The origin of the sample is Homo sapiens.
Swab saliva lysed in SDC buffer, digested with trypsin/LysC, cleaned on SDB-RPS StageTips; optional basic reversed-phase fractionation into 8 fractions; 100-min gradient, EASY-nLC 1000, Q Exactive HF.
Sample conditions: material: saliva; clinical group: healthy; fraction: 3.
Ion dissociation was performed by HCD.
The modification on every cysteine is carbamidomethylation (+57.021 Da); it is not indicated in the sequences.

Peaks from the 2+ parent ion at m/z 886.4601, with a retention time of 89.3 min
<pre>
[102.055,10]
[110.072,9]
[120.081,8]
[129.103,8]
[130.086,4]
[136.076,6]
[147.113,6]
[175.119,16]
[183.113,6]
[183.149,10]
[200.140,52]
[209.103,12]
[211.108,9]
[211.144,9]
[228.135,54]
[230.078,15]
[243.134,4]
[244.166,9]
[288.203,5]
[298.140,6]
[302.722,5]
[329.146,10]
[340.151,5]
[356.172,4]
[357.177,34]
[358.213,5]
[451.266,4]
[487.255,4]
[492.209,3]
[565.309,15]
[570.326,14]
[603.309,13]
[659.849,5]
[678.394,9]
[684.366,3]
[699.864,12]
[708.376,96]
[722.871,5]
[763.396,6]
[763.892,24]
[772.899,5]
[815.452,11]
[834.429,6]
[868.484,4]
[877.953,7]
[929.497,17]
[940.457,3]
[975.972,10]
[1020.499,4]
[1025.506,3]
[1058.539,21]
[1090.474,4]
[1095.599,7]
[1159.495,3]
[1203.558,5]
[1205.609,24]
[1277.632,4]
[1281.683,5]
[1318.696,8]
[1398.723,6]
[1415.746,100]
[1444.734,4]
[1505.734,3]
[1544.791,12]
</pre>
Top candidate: NLEPLFENHINYLR
Confidence: 0.99
PTMs: none | Molecular formula: C81H122N22O23 | Calculated mass: 1770.9053 Da | Matched intensity: 77% | Measured neutral mass: 1770.906 Da
Annotated peaks: {"y1": 175.119, "y2": 288.203, "y3": 451.266, "y4": 565.309, "y5": 678.394, "y6": 815.452, "y7": 929.497, "y8": 1058.539, "y9": 1205.609, "y9++": 603.309, "y10": 1318.696, "y10++": 659.849, "y11": 1415.746, "y11++": 708.376, "y12": 1544.791, "y12++": 772.899, "b2": 228.135, "b3": 357.177, "y11-NH3": 1398.723, "y11-NH3++": 699.864, "y12-H2O++": 763.892, "b2-NH3": 211.108, "b3-NH3": 340.151, "a2": 200.140, "prec-NH3++": 877.953, "internal PL-CO": 183.149, "internal PL": 211.144, "internal LE": 243.134, "internal PLF": 358.213, "internal EPLF": 487.255, "E immonium": 102.055, "H immonium": 110.072, "F immonium": 120.081, "Y immonium": 136.076}